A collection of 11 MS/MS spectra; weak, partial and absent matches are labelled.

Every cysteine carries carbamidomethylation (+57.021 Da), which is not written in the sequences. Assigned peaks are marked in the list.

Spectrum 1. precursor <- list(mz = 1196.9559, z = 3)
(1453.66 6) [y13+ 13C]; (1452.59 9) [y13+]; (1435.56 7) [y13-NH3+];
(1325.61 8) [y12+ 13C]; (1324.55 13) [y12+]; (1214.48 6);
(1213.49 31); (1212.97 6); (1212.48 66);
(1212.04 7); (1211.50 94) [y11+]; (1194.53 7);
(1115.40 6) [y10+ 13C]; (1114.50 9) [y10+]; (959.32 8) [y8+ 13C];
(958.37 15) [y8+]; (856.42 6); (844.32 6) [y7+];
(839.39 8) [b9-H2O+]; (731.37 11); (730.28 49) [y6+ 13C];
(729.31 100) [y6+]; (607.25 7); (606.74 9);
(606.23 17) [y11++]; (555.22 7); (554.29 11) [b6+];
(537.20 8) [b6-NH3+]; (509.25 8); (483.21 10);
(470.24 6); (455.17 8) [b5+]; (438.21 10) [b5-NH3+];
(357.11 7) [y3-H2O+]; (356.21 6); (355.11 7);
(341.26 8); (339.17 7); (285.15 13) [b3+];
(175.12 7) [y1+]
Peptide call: VNALGVSESVVQSLGQDQILVQLPGVNDPEQAER
How sure: highly likely, 90%
Runners-up: nothing close
Modifications: none
Molecular formula: C153H254N44O55
Cleavages seen: 11 of 33
Protein match: Protein translocase subunit SecD (secD, Q10UU4)
Species: Trichodesmium erythraeum

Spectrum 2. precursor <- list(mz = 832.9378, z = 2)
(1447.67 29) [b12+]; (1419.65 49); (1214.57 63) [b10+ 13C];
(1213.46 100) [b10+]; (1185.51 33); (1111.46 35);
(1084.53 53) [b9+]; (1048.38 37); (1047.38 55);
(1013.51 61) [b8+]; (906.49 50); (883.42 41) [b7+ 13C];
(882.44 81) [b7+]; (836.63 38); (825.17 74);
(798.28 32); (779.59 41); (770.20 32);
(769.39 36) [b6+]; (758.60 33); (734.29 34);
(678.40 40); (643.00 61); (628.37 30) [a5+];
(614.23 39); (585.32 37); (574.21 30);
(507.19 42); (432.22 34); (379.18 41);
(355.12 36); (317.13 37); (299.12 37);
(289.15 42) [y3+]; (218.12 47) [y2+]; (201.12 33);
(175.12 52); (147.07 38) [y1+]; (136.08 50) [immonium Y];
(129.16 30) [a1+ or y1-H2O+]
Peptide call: RQEELLLMAEYAAK
How sure: almost certain, 99%
Runners-up: nothing close
Modifications: none
Molecular formula: C73H121N19O23S
Cleavages seen: 8 of 13
Protein match: Single-stranded nucleic acid binding R3H (Tery_4711, Q10VQ0)
Species: Trichodesmium erythraeum

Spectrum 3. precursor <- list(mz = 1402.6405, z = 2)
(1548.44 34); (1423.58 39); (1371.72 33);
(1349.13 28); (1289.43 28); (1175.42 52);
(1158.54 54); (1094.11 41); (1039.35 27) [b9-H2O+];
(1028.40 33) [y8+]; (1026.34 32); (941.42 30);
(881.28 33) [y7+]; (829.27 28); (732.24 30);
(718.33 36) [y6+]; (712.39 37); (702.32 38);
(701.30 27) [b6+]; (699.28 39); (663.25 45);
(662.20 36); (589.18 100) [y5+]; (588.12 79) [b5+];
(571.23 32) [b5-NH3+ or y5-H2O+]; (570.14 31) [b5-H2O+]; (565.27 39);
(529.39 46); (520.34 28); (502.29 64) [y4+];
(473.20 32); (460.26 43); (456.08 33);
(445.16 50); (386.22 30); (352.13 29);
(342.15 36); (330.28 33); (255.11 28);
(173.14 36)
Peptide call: IEANCIIQDSLLM[Oxidation]GSDFYESPTER
How sure: highly likely, 90%
Runners-up: nothing close
Modifications: oxidation on M13
Molecular formula: C119H186N30O44S2
Cleavages seen: 7 of 23
Protein match: Glucose-1-phosphate adenylyltransferase (Tery_4395, Q10WJ1)
Species: Trichodesmium erythraeum

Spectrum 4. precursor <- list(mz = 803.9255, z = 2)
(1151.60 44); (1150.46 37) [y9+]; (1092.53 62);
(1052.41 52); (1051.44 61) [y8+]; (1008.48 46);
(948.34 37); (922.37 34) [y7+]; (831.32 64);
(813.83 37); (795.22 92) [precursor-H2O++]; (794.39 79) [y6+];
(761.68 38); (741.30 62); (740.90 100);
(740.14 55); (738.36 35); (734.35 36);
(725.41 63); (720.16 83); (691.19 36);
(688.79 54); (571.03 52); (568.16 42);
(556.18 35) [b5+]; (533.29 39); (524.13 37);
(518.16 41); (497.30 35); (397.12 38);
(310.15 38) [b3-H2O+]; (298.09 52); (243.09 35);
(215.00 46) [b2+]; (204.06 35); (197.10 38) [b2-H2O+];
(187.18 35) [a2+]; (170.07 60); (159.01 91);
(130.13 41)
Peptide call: LTLEVEQYTQNLR
How sure: highly likely, 90%
Runners-up: nothing close
Modifications: none
Molecular formula: C70H115N19O24
Cleavages seen: 5 of 12
Protein match: DNA ligase (ligA, Q112N5)
Species: Trichodesmium erythraeum

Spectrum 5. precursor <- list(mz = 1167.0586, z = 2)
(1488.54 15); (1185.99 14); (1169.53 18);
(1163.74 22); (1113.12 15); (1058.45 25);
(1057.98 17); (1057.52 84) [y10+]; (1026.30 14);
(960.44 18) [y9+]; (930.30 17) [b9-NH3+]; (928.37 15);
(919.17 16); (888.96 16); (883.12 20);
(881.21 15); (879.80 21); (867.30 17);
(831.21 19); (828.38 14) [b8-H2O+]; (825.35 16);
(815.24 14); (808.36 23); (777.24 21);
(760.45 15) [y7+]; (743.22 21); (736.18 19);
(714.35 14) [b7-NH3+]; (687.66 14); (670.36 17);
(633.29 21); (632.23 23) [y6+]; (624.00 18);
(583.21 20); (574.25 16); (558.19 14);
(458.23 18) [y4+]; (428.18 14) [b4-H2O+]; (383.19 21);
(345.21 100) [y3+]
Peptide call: TETNPTSDTSNQPSIQSSLPTK
How sure: highly likely, 90%
Runners-up: nothing close
Modifications: none
Molecular formula: C95H157N27O41
Cleavages seen: 6 of 21
Protein match: Uncharacterized protein (Tery_2613, Q111L6)
Species: Trichodesmium erythraeum

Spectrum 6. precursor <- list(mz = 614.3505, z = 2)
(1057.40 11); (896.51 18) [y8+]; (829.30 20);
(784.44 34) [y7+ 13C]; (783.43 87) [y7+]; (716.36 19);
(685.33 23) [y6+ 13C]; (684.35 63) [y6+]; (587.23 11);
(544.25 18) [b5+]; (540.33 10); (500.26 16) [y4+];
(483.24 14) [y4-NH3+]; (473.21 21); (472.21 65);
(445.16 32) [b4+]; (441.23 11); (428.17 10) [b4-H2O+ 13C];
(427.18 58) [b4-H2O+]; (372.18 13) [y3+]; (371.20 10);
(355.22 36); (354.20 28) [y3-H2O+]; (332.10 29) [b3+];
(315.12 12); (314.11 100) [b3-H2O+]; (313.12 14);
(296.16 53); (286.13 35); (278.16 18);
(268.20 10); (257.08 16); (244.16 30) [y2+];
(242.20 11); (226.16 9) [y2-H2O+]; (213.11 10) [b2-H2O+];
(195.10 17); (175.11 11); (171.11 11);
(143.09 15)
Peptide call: [Acetyl]-STTLVALQQPK
How sure: almost certain, 99%
Runners-up: nothing close
Modifications: acetylation on the N-terminus
Molecular formula: C54H94N14O18
Cleavages seen: 6 of 10
Protein match: OpcA protein (Tery_0685, Q118F2)
Species: Trichodesmium erythraeum

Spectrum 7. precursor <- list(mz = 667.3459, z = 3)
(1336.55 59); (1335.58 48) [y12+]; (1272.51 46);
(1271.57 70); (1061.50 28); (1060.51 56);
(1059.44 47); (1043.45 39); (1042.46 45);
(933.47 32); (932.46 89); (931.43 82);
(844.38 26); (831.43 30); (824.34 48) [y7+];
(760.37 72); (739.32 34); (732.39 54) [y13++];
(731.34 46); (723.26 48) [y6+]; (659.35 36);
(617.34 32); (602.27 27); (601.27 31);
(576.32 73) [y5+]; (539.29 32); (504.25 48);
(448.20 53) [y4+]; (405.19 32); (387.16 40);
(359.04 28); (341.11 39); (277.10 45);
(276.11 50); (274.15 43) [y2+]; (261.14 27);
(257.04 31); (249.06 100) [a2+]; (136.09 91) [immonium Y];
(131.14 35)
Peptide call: LYLM[Oxidation]KPIETATM[Oxidation]QSSVR
How sure: almost certain, 99%
Runners-up: nothing close
Modifications: oxidation on M4 and oxidation on M12
Molecular formula: C86H146N22O28S2
Cleavages seen: 7 of 16
Protein match: Magnesium-protoporphyrin IX monomethyl ester [oxidative] cyclase (acsF, Q118B4)
Species: Trichodesmium erythraeum

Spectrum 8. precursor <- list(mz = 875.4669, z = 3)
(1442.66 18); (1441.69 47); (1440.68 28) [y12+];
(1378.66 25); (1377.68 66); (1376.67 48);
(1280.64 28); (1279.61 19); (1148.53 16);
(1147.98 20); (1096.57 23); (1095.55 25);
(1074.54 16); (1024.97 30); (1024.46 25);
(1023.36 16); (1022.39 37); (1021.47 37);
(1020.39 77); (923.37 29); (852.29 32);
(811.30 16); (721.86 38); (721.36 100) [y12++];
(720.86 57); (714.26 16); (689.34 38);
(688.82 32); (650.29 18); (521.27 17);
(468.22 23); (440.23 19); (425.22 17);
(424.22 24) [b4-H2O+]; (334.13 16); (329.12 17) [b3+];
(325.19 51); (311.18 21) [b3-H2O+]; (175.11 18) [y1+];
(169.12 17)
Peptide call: ITNIDGFPINVPPSPYM[Oxidation]LLTLHR
How sure: about even, 60%
Runners-up: nothing close

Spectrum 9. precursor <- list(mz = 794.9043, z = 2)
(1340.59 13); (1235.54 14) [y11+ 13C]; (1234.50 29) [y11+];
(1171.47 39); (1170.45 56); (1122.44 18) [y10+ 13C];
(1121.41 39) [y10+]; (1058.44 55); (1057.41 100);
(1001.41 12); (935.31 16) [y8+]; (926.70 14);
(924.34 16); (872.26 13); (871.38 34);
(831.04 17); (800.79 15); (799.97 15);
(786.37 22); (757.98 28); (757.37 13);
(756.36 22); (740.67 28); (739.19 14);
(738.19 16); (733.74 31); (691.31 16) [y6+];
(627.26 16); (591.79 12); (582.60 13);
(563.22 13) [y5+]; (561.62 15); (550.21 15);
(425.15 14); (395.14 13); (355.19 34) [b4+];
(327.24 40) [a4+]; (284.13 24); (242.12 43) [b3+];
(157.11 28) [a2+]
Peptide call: AIGLLGEDEQGM[Oxidation]ALR
How sure: highly likely, 90%
Runners-up: nothing close
Modifications: oxidation on M12
Molecular formula: C66H113N19O24S
Cleavages seen: 6 of 14
Protein match: RfaE bifunctional protein (Tery_3495, Q10YT9)
Species: Trichodesmium erythraeum

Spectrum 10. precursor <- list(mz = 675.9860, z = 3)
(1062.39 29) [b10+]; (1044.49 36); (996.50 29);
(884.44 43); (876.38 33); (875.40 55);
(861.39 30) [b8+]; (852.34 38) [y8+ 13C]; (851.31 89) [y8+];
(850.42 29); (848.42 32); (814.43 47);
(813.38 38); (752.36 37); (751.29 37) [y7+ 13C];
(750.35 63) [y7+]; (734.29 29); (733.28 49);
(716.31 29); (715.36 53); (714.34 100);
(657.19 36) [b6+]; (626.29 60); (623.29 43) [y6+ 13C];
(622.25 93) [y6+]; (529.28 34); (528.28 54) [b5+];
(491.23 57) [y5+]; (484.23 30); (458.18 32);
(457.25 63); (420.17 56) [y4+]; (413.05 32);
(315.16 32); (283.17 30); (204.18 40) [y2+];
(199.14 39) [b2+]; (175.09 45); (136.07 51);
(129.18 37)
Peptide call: TPTLDEFGSNLTQMASEGK
How sure: almost certain, 99%
Runners-up: nothing close
Modifications: none
Molecular formula: C85H136N22O33S
Cleavages seen: 11 of 18
Protein match: ATPase AAA-2 (Tery_2437, Q112C2)
Species: Trichodesmium erythraeum

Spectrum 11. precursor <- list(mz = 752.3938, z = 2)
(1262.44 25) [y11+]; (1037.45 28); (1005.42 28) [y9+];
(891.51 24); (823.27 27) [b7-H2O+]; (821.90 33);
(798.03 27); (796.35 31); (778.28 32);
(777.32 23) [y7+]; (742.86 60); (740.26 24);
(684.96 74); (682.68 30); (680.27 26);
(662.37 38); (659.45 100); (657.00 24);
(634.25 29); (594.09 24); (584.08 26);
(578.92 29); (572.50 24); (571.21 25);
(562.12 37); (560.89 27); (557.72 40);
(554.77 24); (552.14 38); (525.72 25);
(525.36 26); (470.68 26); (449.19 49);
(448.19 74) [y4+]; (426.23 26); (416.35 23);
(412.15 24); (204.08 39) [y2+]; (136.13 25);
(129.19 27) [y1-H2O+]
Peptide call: IKEQDINNTPFGK
How sure: highly likely, 90%
Runners-up: nothing close
Modifications: none
Molecular formula: C66H106N18O22
Cleavages seen: 5 of 12
Protein match: branched-chain-amino-acid transaminase (Tery_0889, Q117N4)
Species: Trichodesmium erythraeum

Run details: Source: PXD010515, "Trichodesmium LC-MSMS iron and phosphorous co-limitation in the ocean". Sampled organism(s): Trichodesmium erythraeum IMS101. Recorded for this sample: strain: IMS101. Proteins were proteolysed with trypsin. MS used: Orbitrap Fusion. Fragment masses are of low resolution, good to about 0.5 m/z.